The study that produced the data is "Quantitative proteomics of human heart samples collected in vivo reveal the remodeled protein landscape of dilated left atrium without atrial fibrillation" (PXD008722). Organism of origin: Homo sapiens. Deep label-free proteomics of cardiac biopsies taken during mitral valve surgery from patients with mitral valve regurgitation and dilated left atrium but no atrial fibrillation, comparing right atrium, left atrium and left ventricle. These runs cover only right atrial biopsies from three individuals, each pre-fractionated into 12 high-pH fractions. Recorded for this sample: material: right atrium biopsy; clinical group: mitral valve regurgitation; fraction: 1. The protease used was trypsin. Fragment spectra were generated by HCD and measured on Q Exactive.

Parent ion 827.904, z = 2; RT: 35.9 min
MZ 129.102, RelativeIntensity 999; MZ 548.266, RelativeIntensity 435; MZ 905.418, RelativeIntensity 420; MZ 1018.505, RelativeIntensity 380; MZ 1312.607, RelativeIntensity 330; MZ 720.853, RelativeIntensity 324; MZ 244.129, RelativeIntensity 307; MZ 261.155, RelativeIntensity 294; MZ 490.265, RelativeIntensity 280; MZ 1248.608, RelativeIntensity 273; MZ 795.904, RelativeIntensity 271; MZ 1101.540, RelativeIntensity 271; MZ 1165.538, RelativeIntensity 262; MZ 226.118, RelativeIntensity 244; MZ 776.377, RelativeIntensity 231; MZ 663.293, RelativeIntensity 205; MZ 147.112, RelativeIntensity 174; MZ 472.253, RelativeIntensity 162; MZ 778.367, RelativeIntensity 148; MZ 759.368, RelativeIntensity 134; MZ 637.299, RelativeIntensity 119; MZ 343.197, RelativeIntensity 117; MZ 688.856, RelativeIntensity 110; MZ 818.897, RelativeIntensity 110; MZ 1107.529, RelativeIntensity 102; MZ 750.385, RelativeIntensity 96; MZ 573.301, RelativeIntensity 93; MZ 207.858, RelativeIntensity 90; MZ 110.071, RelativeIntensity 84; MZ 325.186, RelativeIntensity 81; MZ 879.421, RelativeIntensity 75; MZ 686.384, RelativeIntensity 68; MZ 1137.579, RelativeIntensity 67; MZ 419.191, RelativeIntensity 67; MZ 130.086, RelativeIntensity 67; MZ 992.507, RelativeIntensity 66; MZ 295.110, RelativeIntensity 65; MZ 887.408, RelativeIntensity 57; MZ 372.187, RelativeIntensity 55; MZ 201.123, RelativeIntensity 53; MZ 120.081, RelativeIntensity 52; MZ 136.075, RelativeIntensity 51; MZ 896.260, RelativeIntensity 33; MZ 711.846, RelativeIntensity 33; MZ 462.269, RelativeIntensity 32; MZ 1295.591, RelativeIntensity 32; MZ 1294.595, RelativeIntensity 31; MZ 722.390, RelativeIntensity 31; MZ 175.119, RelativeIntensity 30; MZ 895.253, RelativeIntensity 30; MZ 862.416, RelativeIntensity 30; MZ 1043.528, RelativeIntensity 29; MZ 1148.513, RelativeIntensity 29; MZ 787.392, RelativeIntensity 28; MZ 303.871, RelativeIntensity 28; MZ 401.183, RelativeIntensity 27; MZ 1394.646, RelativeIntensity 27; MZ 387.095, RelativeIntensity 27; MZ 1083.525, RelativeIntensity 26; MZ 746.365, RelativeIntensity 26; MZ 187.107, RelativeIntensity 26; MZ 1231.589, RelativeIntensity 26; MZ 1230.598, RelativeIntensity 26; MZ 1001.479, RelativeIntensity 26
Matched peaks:
- 147.112: y1
- 261.155: y2
- 548.266: y5
- 663.293: y6
- 776.377: y7
- 905.418: y8
- 1018.505: y9
- 1165.538: y10
- 1312.607: y11
- 720.853: y12^2+
- 778.367: y13^2+
- 343.197: b3
- 490.265: b4
- 637.299: b5
- 750.385: b6
- 879.421: b7
- 992.507: b8
- 1107.529: b9
- 1394.646: b12
- 129.102: y1-H2O
- 130.086: y1-NH3
- 244.129: y2-NH3
- 372.187: y3-H2O
- 887.408: y8-H2O
- 1001.479: y9-NH3
- 1101.540: y10-CH4SO
- 1148.513: y10-NH3
- 1248.608: y11-CH4SO
- 1294.595: y11-H2O
- 1295.591: y11-NH3
- 688.856: y12-CH4SO^2+
- 711.846: y12-H2O^2+
- 746.365: y13-CH4SO^2+
- 325.186: b3-H2O
- 472.253: b4-H2O
- 573.301: b5-CH4SO
- 686.384: b6-CH4SO
- 187.107: a2
- 462.269: a4
- 722.390: a6
- 795.904: precursor-CH4SO^2+
- 818.897: precursor-H2O^2+
- 295.110: int(FM[Oxidation])
- 120.081: imm(F)
Best candidate: VDKFM[Oxidation]IELDGTENK
Match confidence: 99%
Modifications: oxidation on M5
Chemical formula: C71H115N17O26S
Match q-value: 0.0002
Organism: Homo sapiens
Neutral mass: 1653.793 Da